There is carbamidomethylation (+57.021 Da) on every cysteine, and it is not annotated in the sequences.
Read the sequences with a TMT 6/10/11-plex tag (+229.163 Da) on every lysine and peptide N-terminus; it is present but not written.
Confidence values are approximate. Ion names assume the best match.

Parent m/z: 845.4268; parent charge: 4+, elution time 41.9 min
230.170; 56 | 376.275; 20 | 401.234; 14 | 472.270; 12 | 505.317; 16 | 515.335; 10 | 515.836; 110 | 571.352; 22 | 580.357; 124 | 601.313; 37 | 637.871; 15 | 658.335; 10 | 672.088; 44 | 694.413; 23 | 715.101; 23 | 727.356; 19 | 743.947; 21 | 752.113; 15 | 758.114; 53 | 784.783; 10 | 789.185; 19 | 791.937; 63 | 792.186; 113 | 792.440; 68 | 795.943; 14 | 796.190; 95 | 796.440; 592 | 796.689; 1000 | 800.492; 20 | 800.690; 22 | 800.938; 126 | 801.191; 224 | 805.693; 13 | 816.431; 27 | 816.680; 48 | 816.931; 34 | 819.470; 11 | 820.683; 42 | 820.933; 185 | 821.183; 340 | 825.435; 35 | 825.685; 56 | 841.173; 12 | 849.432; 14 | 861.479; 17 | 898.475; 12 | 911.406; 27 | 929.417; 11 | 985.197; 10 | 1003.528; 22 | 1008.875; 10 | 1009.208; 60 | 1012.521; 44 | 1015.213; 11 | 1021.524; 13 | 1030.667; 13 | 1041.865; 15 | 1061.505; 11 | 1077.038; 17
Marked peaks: 821.183 is precursor-98^4 13C; 820.933 is precursor-98^4; 580.357 is y6^2; 515.836 is y5^2; 230.170 is whole tag; 758.114 is y14^3; 672.088 is y12^3; 601.313 is b4; 715.101 is y13^3; 694.413 is y8^2; 571.352 is y6-18^2; 743.947 is y9^2; 376.275 is y1; 800.492 is y10^2; 727.356 is b6-98; 505.317 is y2; 637.871 is y7^2; 401.234 is b2; 1030.667 is y5; 472.270 is b3; 841.173 is precursor-17^4; 1061.505 is b16-98^2; 658.335 is b5
Top candidate: GNAEGS[Phospho]S[Phospho]DEEGKLVIDEPAKEK
Estimated confidence: very high, 99%
PTMs: phosphorylation on S6 and phosphorylation on S7
Calculated mass: 3377.6816 Da
Precursor error: -1.0 ppm
Matched intensity: 29%
Protein: Hepatoma-derived growth factor (HDGF, P51858)
Organism: Homo sapiens
Order taken from the database: G1-N2, S6-D8, G11-K12, P18-K20

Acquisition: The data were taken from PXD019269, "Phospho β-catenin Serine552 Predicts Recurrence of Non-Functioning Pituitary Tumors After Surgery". The material is from Homo sapiens. Sample details: material: pituitary tumour tissue; clinical group: non-functioning pituitary tumour; extract: TiO2 phosphopeptide enrichment; tmt channels: non-invasive/non-recurrent (126), invasive (127, 129), recurrent (130); fraction: bRPLC fraction 11. Digestion: trypsin. Run on LTQ Orbitrap, fragmented with HCD.